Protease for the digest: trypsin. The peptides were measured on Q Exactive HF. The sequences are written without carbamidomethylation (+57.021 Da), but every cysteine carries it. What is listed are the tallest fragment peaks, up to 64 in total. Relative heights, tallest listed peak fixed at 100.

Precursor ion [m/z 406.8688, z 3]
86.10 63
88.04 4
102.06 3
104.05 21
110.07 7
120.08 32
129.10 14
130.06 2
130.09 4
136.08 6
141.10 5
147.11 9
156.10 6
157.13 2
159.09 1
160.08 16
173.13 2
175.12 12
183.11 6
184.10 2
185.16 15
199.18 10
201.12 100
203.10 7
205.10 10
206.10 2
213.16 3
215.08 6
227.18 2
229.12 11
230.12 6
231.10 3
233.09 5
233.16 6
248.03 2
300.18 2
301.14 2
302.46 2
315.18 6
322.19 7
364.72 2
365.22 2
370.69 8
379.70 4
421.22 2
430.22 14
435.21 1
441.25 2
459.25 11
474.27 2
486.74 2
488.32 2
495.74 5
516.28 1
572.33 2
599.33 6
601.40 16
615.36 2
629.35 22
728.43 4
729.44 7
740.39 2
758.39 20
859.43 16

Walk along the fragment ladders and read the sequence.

Given a precursor m/z of 406.8688 and a charge of 3+, the neutral mass equals 1217.585 Da.

y ions, from the C-terminus, starting at water plus a proton (19.018):
y1 175.12: +156.10 = R
y2 322.19: +147.07 = F
y3 459.25: +137.06 = H
y4 572.33: +113.08 = L/I
y5 629.35: +57.02 = G
y6 758.39: +129.04 = E
y7 859.43: +101.04 = T
The gap from the last y ion to the whole peptide (MH+) is 359.16, which corresponds to a gap that this step does not resolve

The steps fix <gap 359.16>TEGLHFR, where a mass stands for residues that they leave open. Any L could be I.

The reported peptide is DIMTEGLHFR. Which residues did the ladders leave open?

359.16 Da is DIM, whose residues add up to 359.151.
Whole peptide: calculated 1217.586 Da, measured 1217.585.

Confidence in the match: confident, 99%
Fragment matches:
imm(L/I) 86.10
a1 88.04
imm(E) 102.06
imm(M) 104.05
imm(H) 110.07
imm(F) 120.08
y1 175.12
a2 201.12
TE-CO internal 203.10
MT-CO internal 205.10
MT-H2O internal 215.08
b2 229.12
y3++ 230.12
TE internal 231.10
MT internal 233.09
y5++ 315.18
y2 322.19
y6-H2O++ 370.69
y6++ 379.70
y7-H2O++ 421.22
y7++ 430.22
y3 459.25
y8-H2O++ 486.74
y8++ 495.74
y4 572.33
y5 629.35
y6-H2O 740.39
y6 758.39
y7 859.43